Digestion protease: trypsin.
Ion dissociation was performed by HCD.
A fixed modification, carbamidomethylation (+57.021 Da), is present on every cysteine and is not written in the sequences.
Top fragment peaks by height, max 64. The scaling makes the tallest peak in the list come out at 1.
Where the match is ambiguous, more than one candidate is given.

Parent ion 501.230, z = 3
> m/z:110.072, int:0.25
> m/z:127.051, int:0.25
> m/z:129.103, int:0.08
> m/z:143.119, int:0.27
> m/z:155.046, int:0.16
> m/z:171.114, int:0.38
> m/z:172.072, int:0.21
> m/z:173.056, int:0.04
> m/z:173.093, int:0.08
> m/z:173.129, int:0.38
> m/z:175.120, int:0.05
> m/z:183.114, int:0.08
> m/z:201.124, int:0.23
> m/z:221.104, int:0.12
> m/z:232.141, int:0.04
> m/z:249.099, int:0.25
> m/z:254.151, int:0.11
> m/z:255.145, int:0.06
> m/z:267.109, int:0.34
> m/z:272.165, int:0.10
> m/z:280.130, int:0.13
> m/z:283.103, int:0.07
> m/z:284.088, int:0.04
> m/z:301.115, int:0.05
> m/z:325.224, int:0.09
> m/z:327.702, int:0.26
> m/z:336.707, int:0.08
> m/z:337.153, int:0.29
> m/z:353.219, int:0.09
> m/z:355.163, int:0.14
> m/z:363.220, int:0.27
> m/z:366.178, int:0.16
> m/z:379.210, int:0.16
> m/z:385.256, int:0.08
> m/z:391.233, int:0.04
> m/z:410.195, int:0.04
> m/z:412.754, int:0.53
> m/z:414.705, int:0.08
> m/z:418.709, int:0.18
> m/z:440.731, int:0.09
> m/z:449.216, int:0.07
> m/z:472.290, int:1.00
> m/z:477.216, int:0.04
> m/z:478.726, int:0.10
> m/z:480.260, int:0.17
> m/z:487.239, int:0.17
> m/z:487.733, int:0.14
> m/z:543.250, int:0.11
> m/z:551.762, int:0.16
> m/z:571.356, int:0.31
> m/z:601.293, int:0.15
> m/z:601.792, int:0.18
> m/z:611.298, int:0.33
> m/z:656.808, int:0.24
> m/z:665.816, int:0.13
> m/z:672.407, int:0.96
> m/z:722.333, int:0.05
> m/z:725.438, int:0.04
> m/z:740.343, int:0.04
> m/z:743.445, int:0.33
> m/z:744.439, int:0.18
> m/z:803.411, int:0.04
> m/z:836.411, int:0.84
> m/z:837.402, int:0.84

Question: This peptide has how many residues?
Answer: 13 amino acid residues.

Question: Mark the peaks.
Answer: imm(H) (110.072); b2-NH3 (155.046); b2 (172.072); y1 (175.120); y2 (232.141); b3-H2O (283.103); b3-NH3 (284.088); b3 (301.115); int VEH (366.178); y3 (379.210); y7-NH3++ (410.195); y7++ (418.709); y8-NH3++ (478.726); y4 (480.260); y8++ (487.239); y9-NH3++ (543.250); y9++ (551.762); y10++ (601.293); y10++ 13C (601.792); y5 (611.298); y11-H2O++ (656.808); y11++ (665.816); y6-NH3 (722.333); y7 (836.411)

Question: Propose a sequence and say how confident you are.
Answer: GNQ[+0.9840]VEHPQMTFGR [90%]

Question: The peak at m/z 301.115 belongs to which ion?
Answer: Peak m/z 301.115 -> b3: the first 3 residues (GNQ), charge 1+.

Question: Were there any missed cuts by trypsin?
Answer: No missed cleavages.